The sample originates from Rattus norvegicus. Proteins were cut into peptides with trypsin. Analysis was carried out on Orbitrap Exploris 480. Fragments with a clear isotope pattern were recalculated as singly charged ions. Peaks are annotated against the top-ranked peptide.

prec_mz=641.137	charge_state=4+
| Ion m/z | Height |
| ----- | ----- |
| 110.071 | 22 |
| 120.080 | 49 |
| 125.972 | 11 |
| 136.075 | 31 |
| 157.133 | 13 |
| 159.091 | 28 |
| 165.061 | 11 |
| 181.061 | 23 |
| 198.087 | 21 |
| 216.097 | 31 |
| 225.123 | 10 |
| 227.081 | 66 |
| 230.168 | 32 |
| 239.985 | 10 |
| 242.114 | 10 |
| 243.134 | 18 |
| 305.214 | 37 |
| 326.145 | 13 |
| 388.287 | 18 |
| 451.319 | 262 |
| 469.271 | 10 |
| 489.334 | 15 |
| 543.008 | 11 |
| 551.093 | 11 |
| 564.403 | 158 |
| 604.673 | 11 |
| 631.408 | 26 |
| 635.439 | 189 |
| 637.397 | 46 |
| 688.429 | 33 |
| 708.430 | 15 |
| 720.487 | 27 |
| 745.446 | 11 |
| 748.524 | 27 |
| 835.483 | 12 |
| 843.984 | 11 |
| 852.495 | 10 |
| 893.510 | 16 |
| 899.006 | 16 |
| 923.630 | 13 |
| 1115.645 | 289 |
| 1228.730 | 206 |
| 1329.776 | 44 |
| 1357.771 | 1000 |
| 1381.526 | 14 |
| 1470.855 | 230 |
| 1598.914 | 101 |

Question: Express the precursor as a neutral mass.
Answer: Take the m/z, subtract 1.00728, multiply what remains by 4, and you get 2560.519 Da.

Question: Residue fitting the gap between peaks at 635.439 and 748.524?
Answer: The observed gap, 113.085, agrees with the residue mass of leucine or isoleucine (L/I), 113.084.

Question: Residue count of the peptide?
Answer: 17 residues long.

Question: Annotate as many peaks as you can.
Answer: 451.319 y1, 564.403 y2, 635.439 y3, 748.524 y4, 1115.645 b7, 1228.730 b8, 1357.771 b9, 1470.855 b10, 1598.914 b11, 1329.776 a9, 198.087 internal-QS-H2O, 216.097 internal-QS, 225.123 internal-LE-H2O, 243.134 internal-LE, 305.214 whole tag

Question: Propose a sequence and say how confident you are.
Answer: [TMTpro]-RNVQALEIELQSQLALK[TMTpro]
Est. probability: 0.99

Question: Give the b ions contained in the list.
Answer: b7, b8, b9, b10 and b11.

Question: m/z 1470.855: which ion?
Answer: The m/z 1470.855 peak is b10, meaning the first 10 residues (RNVQALEIEL), charge 1+.

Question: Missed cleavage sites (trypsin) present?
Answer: Count: 1. Location: after R1.